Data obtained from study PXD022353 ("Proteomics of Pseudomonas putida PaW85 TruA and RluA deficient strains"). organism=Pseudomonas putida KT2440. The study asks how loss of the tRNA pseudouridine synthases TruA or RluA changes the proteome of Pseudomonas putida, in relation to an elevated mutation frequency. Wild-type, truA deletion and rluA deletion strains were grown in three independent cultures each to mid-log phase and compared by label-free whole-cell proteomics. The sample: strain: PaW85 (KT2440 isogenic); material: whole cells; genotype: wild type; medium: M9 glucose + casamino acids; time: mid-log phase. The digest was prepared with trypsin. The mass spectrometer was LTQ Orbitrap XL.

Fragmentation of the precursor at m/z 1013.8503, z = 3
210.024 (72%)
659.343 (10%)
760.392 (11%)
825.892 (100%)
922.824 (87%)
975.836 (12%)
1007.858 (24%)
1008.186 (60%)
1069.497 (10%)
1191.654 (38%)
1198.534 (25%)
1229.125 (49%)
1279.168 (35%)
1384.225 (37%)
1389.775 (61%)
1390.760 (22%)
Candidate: DGTPIVPIREIPTPQGAVEGDHTSPTQAR (good, 90%)
Elemental formula: C130H211N39O45; Share of listed intensity explained: 67%; Cleavages seen: 7 of 28; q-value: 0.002; Protein: Quinoprotein glucose dehydrogenase (gcd, Q88MX4); Order not fixed by the main ion series: D1-T3, P4-V6, P7-T13, P14-V18, G20-H22, S24-R29
Identified fragments:
210.024 (72%) [?]
659.343 (10%) [y6+]
760.392 (11%) [y7+]
825.892 (100%) [y16++]
922.824 (87%) [y26+++]
975.836 (12%) [?]
1007.858 (24%) [precursor-H2O+++]
1008.186 (60%) [precursor-H2O+++ M+1]
1069.497 (10%) [y10+]
1191.654 (38%) [?]
1198.534 (25%) [y11+]
1229.125 (49%) [y23++]
1279.168 (35%) [?]
1384.225 (37%) [?]
1389.775 (61%) [b13+]
1390.760 (22%) [?]